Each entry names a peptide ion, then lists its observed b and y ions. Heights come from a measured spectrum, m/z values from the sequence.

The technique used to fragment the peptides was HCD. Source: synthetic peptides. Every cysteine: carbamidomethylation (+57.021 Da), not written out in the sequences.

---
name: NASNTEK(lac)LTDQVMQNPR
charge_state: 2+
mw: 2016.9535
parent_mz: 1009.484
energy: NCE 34
mz: [175.119, 186.087, 272.172, 386.215, 514.273, 645.314, 744.382, 872.441, 873.428, 987.468, 1088.515, 1201.599, 1401.715, 1530.758, 1631.806]
intensity: [274, 190, 420, 197, 236, 491, 271, 462, 94, 443, 1000, 907, 428, 233, 183]
annotation: ["y1+", "b2+", "y2+", "y3+", "y4+", "y5+", "y6+", "y7+", "y14++", "y8+", "y9+", "y10+", "y11+", "y12+", "y13+"]

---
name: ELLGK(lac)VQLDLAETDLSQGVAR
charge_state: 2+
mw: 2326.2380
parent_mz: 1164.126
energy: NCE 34
mz: [175.119, 243.134, 246.156, 356.218, 402.246, 530.305, 613.356, 617.337, 712.424, 730.421, 845.448, 946.495, 1075.538, 1146.575, 1259.659, 1374.686, 1487.770, 1597.832, 1615.829, 1714.897]
intensity: [632, 493, 156, 107, 260, 69, 202, 373, 64, 1000, 232, 356, 431, 584, 535, 553, 413, 126, 261, 194]
annotation: ["y1+", "b2+", "y2+", "b3+", "y4+", "y5+", "b5+", "y6+", "b6+", "y7+", "y8+", "y9+", "y10+", "y11+", "y12+", "y13+", "y14+", "b14+", "y15+", "y16+"]

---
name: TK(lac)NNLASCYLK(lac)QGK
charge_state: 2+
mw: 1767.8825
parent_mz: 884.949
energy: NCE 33
mz: [147.113, 204.134, 302.171, 332.193, 416.214, 530.257, 532.309, 643.341, 645.393, 808.456]
intensity: [124, 316, 1000, 477, 340, 231, 764, 228, 300, 276]
annotation: ["y1+", "y2+", "b2+", "y3+", "b3+", "b4+", "y4+", "b5+", "y5+", "y6+"]

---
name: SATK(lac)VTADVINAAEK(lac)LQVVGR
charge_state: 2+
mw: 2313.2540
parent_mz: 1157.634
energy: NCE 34
mz: [159.076, 175.119, 232.140, 260.124, 331.209, 430.277, 460.240, 558.336, 559.309, 660.356, 671.420, 722.370, 731.393, 846.420, 871.536, 945.489, 1000.579, 1058.573, 1071.616, 1142.653, 1243.653, 1256.696, 1369.780, 1468.848, 1583.875, 1654.912, 1755.960, 1756.933, 1855.028]
intensity: [114, 269, 449, 50, 323, 290, 322, 312, 208, 70, 263, 38, 52, 131, 323, 72, 273, 26, 480, 394, 112, 1000, 891, 439, 610, 412, 779, 946, 192]
annotation: ["b2+", "y1+", "y2+", "b3+", "y3+", "y4+", "b4+", "y5+", "b5+", "b6+", "y6+", "b14++", "b7+", "b8+", "y7+", "b9+", "y8+", "b10+", "y9+", "y10+", "b12+", "y11+", "y12+", "y13+", "y14+", "y15+", "y16+", "b16+", "y17+"]

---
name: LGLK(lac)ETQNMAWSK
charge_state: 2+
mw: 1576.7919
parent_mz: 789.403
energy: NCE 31
mz: [147.113, 171.113, 234.145, 284.197, 420.224, 483.229, 484.313, 491.261, 613.356, 622.302, 647.808, 704.350, 714.403, 732.861, 736.345, 864.403, 956.505, 965.451, 1087.545, 1094.494, 1158.582, 1294.610, 1407.694, 1464.715]
intensity: [469, 428, 1000, 248, 621, 85, 302, 463, 111, 180, 104, 111, 32, 89, 435, 249, 41, 904, 30, 833, 26, 372, 35, 27]
annotation: ["y1+", "b2+", "y2+", "b3+", "y3+", "y8++", "b4+", "y4+", "b5+", "y5+", "y10++", "y11++", "b6+", "y12++", "y6+", "y7+", "b8+", "y8+", "b9+", "y9+", "b10+", "y10+", "y11+", "y12+"]

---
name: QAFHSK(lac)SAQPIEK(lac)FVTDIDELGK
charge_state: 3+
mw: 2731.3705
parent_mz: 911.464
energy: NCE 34
mz: [147.113, 159.113, 200.103, 204.134, 286.135, 317.218, 347.171, 386.193, 429.709, 446.261, 484.230, 529.257, 561.288, 571.262, 577.783, 634.325, 674.372, 771.378, 789.399, 838.443, 858.410, 872.439, 890.447, 929.448, 989.515, 1057.506, 1136.583, 1267.643, 1336.699, 1396.686, 1465.742, 1578.826, 1675.879]
intensity: [192, 36, 95, 410, 66, 356, 45, 24, 85, 255, 116, 167, 361, 145, 127, 35, 279, 214, 308, 32, 205, 89, 929, 486, 614, 1000, 685, 88, 257, 289, 229, 37, 55]
annotation: ["y1+", "y3++", "b2+", "y2+", "b5++", "y3+", "b3+", "b6++", "b7++", "y4+", "b4+", "b9++", "y5+", "b5+", "b10++", "b11++", "y6+", "b6+", "y7+", "y14++", "b7+", "b14++", "y8+", "b8+", "y9+", "b9+", "y10+", "b11+", "y11+", "b12+", "y12+", "y13+", "y14+"]

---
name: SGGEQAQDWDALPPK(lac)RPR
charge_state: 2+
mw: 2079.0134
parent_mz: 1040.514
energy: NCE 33
mz: [175.119, 272.172, 331.125, 459.183, 530.221, 654.365, 658.279, 711.878, 725.442, 773.306, 811.426, 822.494, 875.455, 935.578, 959.385, 1006.616, 1074.412, 1121.643, 1145.449, 1258.533, 1307.722, 1808.856]
intensity: [117, 194, 40, 98, 123, 1000, 76, 44, 70, 232, 59, 515, 117, 50, 46, 700, 244, 77, 65, 82, 212, 58]
annotation: ["y1+", "y2+", "b4+", "b5+", "b6+", "y10++", "b7+", "y11++", "y5+", "b8+", "y13++", "y6+", "y14++", "y7+", "b9+", "y8+", "b10+", "y9+", "b11+", "b12+", "y10+", "b16+"]

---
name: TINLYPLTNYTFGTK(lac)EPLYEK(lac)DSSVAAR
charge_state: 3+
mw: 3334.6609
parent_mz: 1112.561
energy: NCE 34
mz: [175.119, 215.139, 246.156, 317.193, 329.182, 416.262, 442.266, 503.294, 590.326, 605.329, 704.359, 705.353, 905.469, 1034.511, 1151.586, 1197.575, 1310.659, 1407.711, 1441.736, 1536.754, 1736.870, 1894.939]
intensity: [311, 222, 84, 213, 622, 61, 309, 93, 397, 96, 146, 294, 304, 317, 43, 417, 71, 1000, 53, 268, 55, 43]
annotation: ["y1+", "b2+", "y2+", "y3+", "b3+", "y4+", "b4+", "y5+", "y6+", "b5+", "y12++", "y7+", "y8+", "y9+", "b19++", "y10+", "y11+", "y12+", "b12+", "y13+", "y14+", "y16+"]